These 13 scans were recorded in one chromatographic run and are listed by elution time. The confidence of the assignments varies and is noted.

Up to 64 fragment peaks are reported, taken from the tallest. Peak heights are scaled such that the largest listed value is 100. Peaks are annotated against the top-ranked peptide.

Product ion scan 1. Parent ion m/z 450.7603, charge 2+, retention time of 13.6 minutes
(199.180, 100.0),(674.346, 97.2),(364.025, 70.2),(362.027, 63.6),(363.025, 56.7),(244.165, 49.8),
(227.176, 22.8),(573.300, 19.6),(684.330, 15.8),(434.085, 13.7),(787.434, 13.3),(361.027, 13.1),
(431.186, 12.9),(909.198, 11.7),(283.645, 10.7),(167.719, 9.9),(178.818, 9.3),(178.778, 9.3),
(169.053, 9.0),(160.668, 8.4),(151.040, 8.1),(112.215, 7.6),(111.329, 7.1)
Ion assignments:
a(2) 199.18
b(2) 227.18
y(2) 244.17
int(TSNQ) 431.19
y(5) 573.30
y(6) 674.35
y(7) 787.43
Assignment: LLTSNQPK (fairly confident, 90%)
Mods: none; Share of listed intensity explained: 49%

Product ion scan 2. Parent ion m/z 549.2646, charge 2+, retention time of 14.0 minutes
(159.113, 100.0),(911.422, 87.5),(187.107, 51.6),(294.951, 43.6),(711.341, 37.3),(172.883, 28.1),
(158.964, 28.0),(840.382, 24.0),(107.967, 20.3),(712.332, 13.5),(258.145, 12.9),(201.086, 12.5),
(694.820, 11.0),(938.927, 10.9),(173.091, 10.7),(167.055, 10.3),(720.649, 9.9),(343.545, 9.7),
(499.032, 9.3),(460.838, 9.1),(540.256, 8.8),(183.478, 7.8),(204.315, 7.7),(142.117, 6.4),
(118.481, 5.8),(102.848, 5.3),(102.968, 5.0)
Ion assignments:
a(2) 159.11
int(AE-CO) 173.09
b(2) 187.11
int(AE) 201.09
b(3) 258.15
p-H2O^2+ 540.26
y(6) 711.34
y(7) 840.38
y(8) 911.42
Assignment: SVAESSQSFR (leaning, 75%)

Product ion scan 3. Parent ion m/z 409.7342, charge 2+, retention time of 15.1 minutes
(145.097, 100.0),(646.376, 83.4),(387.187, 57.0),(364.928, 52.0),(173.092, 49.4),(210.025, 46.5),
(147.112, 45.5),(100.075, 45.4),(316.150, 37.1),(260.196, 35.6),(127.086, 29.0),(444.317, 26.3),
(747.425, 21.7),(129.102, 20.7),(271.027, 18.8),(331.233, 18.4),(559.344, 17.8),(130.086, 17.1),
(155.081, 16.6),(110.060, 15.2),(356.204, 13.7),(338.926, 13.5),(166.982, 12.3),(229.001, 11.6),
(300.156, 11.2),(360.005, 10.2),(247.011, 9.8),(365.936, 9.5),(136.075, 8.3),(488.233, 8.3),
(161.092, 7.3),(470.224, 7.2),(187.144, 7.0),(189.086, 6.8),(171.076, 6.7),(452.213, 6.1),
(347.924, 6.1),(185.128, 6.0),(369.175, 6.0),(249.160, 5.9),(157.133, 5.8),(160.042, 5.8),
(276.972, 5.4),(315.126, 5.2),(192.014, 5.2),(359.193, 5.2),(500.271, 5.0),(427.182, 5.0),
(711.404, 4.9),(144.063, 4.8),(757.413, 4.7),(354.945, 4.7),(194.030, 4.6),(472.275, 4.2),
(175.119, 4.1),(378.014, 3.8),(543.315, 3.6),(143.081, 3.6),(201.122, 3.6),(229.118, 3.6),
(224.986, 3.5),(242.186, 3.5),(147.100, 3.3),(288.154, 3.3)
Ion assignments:
y(1)-H2O 129.10
y(1)-NH3 130.09
a(2) 145.10
y(1) 147.11
b(2)-H2O 155.08
int(LA-CO) 157.13
int(TS-CO) 161.09
int(TS-H2O) 171.08
b(2) 173.09
int(LA) 185.13
int(TS) 189.09
int(DL-CO) 201.12
int(DL) 229.12
y(2)-H2O 242.19
y(2) 260.20
int(DLA) 300.16
int(SDL) 316.15
y(3) 331.23
int(SDLA) 387.19
y(4) 444.32
b(5)-H2O 470.22
b(5) 488.23
y(5) 559.34
y(6) 646.38
y(7) 747.43
Assignment: ATSDLAIK (confident, 99%)
Mods: none; Share of listed intensity explained: 60%

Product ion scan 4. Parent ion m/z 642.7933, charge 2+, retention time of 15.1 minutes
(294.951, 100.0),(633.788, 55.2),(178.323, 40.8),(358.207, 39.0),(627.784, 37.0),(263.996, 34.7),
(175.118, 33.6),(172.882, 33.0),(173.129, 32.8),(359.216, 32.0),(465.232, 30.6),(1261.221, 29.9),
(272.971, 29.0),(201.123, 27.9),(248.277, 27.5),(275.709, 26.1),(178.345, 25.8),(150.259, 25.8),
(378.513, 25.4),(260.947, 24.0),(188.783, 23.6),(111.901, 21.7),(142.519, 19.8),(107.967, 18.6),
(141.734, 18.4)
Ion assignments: nothing assigned
Assignment: unknown

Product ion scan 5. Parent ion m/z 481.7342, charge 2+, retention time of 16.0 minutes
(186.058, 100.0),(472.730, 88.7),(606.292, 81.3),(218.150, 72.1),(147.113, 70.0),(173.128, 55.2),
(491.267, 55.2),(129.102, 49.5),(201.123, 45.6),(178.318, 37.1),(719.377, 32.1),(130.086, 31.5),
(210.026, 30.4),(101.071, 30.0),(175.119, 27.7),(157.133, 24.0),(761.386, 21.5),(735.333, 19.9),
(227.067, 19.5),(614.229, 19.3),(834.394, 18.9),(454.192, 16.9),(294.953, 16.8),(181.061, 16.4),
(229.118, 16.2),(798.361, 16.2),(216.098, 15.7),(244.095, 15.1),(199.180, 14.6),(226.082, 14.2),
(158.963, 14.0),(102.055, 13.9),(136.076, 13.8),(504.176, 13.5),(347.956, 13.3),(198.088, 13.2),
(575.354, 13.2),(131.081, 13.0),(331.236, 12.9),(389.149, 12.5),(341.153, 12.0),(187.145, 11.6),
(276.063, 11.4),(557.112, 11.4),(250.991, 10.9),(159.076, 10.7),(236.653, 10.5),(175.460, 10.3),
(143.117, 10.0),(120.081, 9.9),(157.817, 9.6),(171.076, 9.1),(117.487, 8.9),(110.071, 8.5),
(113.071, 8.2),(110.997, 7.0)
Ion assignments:
a(1) 101.07
y(1)-H2O 129.10
y(1)-NH3 130.09
y(1) 147.11
y(2)-NH3 201.12
a(2) 216.10
y(2) 218.15
b(2)-H2O 226.08
b(2)-NH3 227.07
int(DL) 229.12
b(2) 244.10
int(DC(+57.02)) 276.06
y(3) 331.24
int(LDC(+57.02)) 389.15
b(4)-H2O 454.19
p-H2O^2+ 472.73
y(4) 491.27
int(DLDC(+57.02)) 504.18
y(5) 606.29
b(5)-H2O 614.23
y(6) 719.38
y(7) 834.39
Assignment: QDLDC(+57.02)LAK (confident, 99%)
Mods: carbamidomethylation on C5; Share of listed intensity explained: 54%

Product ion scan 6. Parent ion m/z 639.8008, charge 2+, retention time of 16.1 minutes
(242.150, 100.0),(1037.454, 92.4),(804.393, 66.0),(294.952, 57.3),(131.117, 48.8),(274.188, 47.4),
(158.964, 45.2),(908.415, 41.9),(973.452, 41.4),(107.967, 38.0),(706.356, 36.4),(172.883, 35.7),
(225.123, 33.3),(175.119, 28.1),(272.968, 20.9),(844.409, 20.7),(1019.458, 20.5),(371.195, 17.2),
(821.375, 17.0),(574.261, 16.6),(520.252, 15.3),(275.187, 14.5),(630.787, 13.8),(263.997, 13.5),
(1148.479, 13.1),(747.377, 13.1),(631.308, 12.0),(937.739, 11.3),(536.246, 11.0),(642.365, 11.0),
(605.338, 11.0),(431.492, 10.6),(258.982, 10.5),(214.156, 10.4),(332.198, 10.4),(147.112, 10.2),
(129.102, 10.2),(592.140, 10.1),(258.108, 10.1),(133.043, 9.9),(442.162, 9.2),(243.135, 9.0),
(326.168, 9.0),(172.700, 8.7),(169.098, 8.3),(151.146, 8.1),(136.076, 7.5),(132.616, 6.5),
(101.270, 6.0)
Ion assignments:
y(1) 175.12
a(2) 214.16
b(2)-NH3 225.12
b(2) 242.15
int(QE) 258.11
y(2) 274.19
b(3) 371.20
y(4) 536.25
y(10)-H2O^2+ 574.26
y(6) 706.36
y(7) 821.38
y(8) 908.42
y(9)-CH4SO 973.45
y(9)-H2O 1019.46
y(9) 1037.45
y(10)-NH3 1148.48
Assignment: LQESDGIM(+15.99)DVR (fairly confident, 95%)
Mods: oxidation on M8; Share of listed intensity explained: 48%

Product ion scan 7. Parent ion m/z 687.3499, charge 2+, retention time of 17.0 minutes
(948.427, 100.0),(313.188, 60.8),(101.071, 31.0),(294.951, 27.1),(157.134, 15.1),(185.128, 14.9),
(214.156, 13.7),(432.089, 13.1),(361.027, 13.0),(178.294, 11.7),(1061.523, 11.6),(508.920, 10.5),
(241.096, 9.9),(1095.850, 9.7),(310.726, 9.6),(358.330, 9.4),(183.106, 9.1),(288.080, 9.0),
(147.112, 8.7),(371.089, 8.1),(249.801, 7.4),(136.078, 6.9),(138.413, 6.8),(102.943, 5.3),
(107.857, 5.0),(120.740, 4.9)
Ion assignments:
imm(Q) 101.07
y(1) 147.11
a(2) 157.13
b(2) 185.13
b(3) 313.19
y(9) 948.43
y(10) 1061.52
Assignment: ALQIPSNESDATK (leaning, 75%)

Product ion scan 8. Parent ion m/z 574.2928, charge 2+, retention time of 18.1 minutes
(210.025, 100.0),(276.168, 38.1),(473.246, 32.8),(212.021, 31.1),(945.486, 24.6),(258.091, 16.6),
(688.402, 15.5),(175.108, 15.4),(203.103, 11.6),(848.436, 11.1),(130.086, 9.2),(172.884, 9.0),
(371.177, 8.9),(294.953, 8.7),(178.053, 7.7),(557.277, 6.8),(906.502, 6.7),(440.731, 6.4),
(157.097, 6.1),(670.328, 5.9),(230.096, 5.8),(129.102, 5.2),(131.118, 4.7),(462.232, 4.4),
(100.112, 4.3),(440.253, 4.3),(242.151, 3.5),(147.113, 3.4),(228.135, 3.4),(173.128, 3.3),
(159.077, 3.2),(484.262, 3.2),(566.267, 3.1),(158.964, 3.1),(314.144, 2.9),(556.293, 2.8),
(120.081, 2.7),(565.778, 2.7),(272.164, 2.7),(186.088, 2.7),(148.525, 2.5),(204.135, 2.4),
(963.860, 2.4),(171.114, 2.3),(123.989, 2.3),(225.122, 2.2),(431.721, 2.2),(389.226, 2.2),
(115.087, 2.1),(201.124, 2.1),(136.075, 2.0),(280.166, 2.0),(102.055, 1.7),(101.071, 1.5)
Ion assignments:
a(2) 175.11
b(2) 203.10
a(3) 272.16
y(2) 276.17
int(PC(+57.02)I) 371.18
y(4) 462.23
y(8)^2+ 473.25
int(PC(+57.02)IL) 484.26
p-NH3^2+ 565.78
int(PC(+57.02)ILAD) 670.33
y(6) 688.40
y(7) 848.44
y(8) 945.49
Assignment: TTPC(+57.02)ILADTR (fairly confident, 85%)
Mods: carbamidomethylation on C4; Share of listed intensity explained: 37%

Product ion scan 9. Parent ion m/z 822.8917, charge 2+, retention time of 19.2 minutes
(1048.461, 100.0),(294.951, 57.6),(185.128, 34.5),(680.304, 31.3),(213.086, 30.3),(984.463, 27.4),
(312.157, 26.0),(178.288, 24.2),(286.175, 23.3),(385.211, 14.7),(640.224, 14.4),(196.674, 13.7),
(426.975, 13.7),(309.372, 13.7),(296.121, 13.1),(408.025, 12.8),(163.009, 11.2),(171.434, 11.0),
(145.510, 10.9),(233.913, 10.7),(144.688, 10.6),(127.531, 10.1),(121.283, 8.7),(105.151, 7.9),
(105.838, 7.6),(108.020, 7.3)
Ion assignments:
b(2) 185.13
b(3) 286.18
int(PDV) 312.16
y(12)^2+ 680.30
y(9)-CH4SO 984.46
y(9) 1048.46
Assignment: LATPDVPENVAM(+15.99)EDK (tentative, 60%)

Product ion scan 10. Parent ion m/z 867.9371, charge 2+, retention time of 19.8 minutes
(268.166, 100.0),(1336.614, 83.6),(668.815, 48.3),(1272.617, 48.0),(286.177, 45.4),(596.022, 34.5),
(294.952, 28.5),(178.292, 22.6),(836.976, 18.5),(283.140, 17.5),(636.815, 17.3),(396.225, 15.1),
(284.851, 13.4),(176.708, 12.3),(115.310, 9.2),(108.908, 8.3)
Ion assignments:
b(3)-H2O 268.17
int(PGQ) 283.14
b(3) 286.18
int(LPGQ) 396.23
y(12)-CH4SO^2+ 636.82
y(12)^2+ 668.82
y(12)-CH4SO 1272.62
y(12) 1336.61
Assignment: ATLLPGQIQDSM(+15.99)TSTR (tentative, 60%)

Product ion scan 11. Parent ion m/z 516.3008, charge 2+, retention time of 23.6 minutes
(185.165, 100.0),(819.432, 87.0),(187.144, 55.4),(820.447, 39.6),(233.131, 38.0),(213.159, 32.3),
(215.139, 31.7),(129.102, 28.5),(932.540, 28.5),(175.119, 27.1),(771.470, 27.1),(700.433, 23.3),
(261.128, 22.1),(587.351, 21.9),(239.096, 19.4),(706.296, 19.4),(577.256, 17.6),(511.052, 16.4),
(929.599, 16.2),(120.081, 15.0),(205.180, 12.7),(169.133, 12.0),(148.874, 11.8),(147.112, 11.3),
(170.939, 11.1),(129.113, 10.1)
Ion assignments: nothing assigned
Assignment: unidentified

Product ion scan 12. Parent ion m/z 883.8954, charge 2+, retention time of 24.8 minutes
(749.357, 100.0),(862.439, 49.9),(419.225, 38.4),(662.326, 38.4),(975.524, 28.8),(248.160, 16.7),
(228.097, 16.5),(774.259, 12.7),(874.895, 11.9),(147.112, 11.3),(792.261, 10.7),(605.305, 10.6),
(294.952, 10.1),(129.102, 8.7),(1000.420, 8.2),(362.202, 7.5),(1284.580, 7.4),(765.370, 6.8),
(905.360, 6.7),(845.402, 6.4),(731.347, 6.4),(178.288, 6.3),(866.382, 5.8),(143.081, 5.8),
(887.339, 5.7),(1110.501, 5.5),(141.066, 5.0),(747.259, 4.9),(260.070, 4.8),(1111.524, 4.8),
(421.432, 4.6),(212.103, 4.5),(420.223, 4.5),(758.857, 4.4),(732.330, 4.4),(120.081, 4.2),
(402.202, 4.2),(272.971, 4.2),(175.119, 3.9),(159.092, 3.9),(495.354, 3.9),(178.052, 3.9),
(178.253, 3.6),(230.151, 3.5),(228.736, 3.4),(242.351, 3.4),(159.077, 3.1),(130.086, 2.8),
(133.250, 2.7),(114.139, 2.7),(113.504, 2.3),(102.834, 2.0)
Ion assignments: nothing assigned
Assignment: no reliable match

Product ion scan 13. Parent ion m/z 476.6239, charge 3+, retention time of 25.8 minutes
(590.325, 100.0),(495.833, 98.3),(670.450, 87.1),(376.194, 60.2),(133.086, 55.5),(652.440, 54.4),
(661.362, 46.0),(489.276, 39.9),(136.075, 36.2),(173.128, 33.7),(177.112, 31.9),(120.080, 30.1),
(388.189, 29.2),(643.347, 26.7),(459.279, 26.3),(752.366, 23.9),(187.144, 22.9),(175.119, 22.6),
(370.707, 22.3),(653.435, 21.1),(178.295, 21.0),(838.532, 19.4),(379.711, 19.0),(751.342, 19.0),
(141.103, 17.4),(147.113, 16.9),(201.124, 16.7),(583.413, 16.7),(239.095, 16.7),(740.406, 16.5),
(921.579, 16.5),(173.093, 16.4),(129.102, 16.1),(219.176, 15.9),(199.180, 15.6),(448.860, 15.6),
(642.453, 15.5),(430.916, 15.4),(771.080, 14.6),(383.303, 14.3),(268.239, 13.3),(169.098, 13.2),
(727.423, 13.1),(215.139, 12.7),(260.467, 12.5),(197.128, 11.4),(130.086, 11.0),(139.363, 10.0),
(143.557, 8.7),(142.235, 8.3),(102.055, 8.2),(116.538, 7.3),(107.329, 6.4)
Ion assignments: nothing assigned
Assignment: unassigned

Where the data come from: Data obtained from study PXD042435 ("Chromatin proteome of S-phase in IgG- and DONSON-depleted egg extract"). The sample is from Xenopus laevis. Replicating chromatin from Xenopus laevis egg extract was isolated in mid S-phase to test the role of DONSON in DNA replication. Extract was immunodepleted with control IgG or DONSON antibodies, and the chromatin proteome was analysed by mass spectrometry after gel fractionation. Experimental condition: material: egg extract replicating chromatin; fraction: band 03. Digestion of the proteins employed trypsin. Instrument: Orbitrap Fusion Lumos.